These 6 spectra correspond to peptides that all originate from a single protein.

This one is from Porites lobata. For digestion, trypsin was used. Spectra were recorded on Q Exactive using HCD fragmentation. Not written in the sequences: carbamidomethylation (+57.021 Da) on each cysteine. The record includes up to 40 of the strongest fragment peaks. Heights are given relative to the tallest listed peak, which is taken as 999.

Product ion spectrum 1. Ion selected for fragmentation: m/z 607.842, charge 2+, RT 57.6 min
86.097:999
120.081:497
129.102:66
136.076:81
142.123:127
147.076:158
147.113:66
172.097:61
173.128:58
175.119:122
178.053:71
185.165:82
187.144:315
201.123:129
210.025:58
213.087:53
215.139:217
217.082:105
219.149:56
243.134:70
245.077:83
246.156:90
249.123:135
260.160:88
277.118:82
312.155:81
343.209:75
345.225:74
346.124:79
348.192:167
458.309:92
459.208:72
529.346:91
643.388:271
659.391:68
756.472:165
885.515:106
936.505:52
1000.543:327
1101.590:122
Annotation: 86.097 is immonium L/I, 175.119 is y1, 187.144 is a2, 215.139 is b2, 217.082 is int. TD, 243.134 is int. EL, 245.077 is int. DE, 246.156 is y2, 312.155 is b3-18, 345.225 is y3, 346.124 is int. TDE, 458.309 is y4, 459.208 is b4, 529.346 is y5, 643.388 is y6, 756.472 is y7, 885.515 is y8, 1000.543 is y9, 1101.590 is y10
Putative IDs: {"ITDELNALVAR": "firm"}

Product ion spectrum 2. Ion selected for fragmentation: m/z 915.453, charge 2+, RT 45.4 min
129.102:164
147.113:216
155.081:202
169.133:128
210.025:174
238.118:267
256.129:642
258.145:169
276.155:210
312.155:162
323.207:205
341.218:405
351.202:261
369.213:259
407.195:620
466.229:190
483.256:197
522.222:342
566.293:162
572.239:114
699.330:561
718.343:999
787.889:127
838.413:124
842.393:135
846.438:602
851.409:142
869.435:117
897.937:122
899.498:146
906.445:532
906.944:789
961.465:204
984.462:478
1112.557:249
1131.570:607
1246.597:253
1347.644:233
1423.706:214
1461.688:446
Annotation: 129.102 is y1-18, 147.113 is y1, 155.081 is b2, 238.118 is b3-18, 256.129 is b3, 258.145 is y2-18, 276.155 is y2, 312.155 is int. PVD, 341.218 is a4, 351.202 is b4-18, 369.213 is b4, 407.195 is y3, 466.229 is b5-17, 483.256 is b5, 522.222 is y4, 566.293 is y10(2+), 572.239 is int. PVDME, 699.330 is b7, 718.343 is y6, 787.889 is y14(2+), 838.413 is y15(2+), 842.393 is b16(2+), 846.438 is y7, 869.435 is b9, 906.445 is prec-18(2+), 906.944 is prec-17(2+), 961.465 is y8, 984.462 is b10, 1112.557 is b11, 1131.570 is y10, 1246.597 is y11, 1347.644 is y12, 1423.706 is b14, 1461.688 is y13
Putative IDs: {"PGTINTDGLDKPVDMEK": "firm"}

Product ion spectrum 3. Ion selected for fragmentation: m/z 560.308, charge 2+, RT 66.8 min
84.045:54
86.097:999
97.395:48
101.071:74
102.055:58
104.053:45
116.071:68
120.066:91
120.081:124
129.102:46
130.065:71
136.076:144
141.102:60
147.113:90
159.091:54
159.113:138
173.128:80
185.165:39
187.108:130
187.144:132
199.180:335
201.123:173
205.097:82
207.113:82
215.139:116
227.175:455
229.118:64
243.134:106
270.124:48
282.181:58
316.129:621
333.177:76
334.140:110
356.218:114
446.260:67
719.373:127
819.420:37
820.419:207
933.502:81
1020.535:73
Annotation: 84.045 is immonium E-18, 86.097 is immonium L/I, 102.055 is immonium E, 129.102 is y1-18, 147.113 is y1, 159.091 is immonium W, 159.113 is a2, 187.108 is b2, 282.181 is b3-18, 333.177 is y3, 446.260 is y4, 719.373 is y6, 820.419 is y7, 933.502 is y8, 1020.535 is y9
Putative IDs: {"VSITSWLGEK": "firm"}

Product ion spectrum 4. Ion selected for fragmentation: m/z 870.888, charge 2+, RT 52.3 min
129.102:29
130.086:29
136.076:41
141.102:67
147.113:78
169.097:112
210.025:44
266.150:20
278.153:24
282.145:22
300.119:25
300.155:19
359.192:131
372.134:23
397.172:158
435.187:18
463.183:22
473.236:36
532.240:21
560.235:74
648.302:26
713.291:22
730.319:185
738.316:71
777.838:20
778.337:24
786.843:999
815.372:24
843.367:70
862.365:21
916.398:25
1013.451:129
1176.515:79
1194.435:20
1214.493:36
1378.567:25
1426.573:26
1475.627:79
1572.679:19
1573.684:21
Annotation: 129.102 is y1-18, 130.086 is y1-17, 136.076 is immonium Y, 141.102 is a2, 147.113 is y1, 169.097 is b2, 266.150 is b3, 282.145 is int. PPS, 300.119 is int. PSD, 359.192 is y3, 372.134 is int. PCN, 397.172 is int. PPSD, 463.183 is int. PSDY, 473.236 is y4, 560.235 is int. PPSDY, 713.291 is y6-17, 730.319 is y6, 738.316 is y12(2+), 777.838 is y13-18(2+), 778.337 is y13-17(2+), 786.843 is y13(2+), 916.398 is y7, 1013.451 is y8, 1176.515 is y9, 1378.567 is y11, 1475.627 is y12, 1572.679 is y13, 1573.684 is y13+i
Putative IDs: {"PAPPSDYPWPCNPDK": "firm"}

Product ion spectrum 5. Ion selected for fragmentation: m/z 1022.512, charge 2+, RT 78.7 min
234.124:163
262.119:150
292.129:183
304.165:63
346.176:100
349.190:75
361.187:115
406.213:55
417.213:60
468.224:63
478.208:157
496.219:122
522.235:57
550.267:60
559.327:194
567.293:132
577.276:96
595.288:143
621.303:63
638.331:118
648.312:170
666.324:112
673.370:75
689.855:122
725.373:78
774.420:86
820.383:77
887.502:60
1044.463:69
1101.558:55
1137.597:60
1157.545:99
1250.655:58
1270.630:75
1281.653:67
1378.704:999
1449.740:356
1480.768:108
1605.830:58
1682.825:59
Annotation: 292.129 is b3, 304.165 is int. FGV, 349.190 is y3, 468.224 is a5, 478.208 is b5-18, 496.219 is b5, 559.327 is y5, 567.293 is a6, 577.276 is b6-18, 595.288 is b6, 638.331 is a7, 648.312 is b7-18, 666.324 is b7, 673.370 is y6, 689.855 is y13(2+), 725.373 is y14(2+), 774.420 is y7, 887.502 is y8, 1137.597 is y10, 1281.653 is y12, 1378.704 is y13, 1449.740 is y14, 1605.830 is y16
Putative IDs: {"SGFFGVAPGSSYLTNPIAMK": "firm"}

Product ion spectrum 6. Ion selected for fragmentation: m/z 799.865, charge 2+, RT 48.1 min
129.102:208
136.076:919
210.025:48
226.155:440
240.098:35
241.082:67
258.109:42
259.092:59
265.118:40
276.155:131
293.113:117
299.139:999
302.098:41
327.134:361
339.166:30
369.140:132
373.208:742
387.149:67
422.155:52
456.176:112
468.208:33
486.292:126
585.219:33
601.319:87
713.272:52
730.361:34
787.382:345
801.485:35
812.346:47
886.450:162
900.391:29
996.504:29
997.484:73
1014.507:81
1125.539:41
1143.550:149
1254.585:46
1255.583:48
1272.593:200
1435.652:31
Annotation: 136.076 is immonium Y, 226.155 is int. PK, 240.098 is int. EQ-18, 241.082 is int. EE-18, 258.109 is int. EQ, 259.092 is int. EE, 265.118 is int. YE-28, 276.155 is y2, 293.113 is int. YE, 299.139 is a2, 302.098 is int. GED, 327.134 is b2, 369.140 is int. EEQ-18, 373.208 is y3, 387.149 is int. EEQ, 422.155 is int. YEE, 456.176 is b3, 486.292 is y4, 585.219 is b4, 601.319 is y5, 713.272 is b5, 730.361 is y6, 787.382 is y7, 812.346 is b6, 886.450 is y8, 996.504 is y9-18, 997.484 is y9-17, 1014.507 is y9, 1125.539 is y10-18, 1143.550 is y10, 1254.585 is y11-18, 1255.583 is y11-18+i, 1272.593 is y11, 1435.652 is y12
Putative IDs: {"YYEEQVGEDLPKE": "firm"}

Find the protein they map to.
phosphoenolpyruvate carboxykinase (GTP) (PLOB_00004381, A0ABN8QBF0).

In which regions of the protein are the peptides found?
PAPPSDYPWPCNPDK (198-212), SGFFGVAPGSSYLTNPIAMK (326-345), VSITSWLGEK (378-387), PGTINTDGLDKPVDMEK (564-580), YYEEQVGEDLPKE (599-611), ITDELNALVAR (612-622).

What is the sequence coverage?
86 out of 626 residues (14%).